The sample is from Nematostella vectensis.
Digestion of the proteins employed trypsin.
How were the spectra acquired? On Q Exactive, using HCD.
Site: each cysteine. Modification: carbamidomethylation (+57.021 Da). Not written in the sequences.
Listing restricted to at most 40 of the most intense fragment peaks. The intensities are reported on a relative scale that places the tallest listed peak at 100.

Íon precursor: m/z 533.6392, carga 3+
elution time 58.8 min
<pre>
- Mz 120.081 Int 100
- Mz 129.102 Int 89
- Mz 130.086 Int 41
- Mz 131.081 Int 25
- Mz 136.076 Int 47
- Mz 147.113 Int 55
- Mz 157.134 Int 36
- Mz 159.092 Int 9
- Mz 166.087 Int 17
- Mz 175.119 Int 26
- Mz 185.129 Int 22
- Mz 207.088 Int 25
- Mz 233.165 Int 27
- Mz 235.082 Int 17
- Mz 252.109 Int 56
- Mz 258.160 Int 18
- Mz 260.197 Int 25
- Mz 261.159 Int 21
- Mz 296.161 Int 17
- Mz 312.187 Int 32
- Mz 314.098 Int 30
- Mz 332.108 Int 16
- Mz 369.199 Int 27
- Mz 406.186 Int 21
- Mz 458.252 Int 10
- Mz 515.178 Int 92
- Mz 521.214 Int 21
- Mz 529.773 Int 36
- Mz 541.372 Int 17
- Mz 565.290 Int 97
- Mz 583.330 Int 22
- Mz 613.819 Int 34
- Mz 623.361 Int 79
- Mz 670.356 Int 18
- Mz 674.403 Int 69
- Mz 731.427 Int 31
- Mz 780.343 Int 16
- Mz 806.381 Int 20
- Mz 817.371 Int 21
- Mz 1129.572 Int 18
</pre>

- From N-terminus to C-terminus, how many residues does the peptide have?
  It has 14 residues.

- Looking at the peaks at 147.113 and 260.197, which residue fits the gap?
  Spacing 113.084 -> leucine or isoleucine (L/I), residue mass 113.084.

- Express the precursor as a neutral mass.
  Take the m/z, subtract 1.00728, multiply what remains by 3, and you get 1597.896 Da.

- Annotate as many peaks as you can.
  y1 +K = 147.113, y2 +L = 260.197, y5 +APL = 541.372, y12²⁺ = 674.403, y13²⁺ +N = 731.427, b2 +HN = 252.109, b9²⁺ = 529.773, b10 +A = 1129.572, b10²⁺ = 565.290, b11²⁺ +P = 613.819, b12²⁺ +L = 670.356, y1-H2O = 129.102, y1-NH3 = 130.086, b2-NH3 = 235.082

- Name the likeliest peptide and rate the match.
  1. HNPRPVIEDAPLLK	0.99

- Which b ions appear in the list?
  b2, b9, b10, b11 and b12.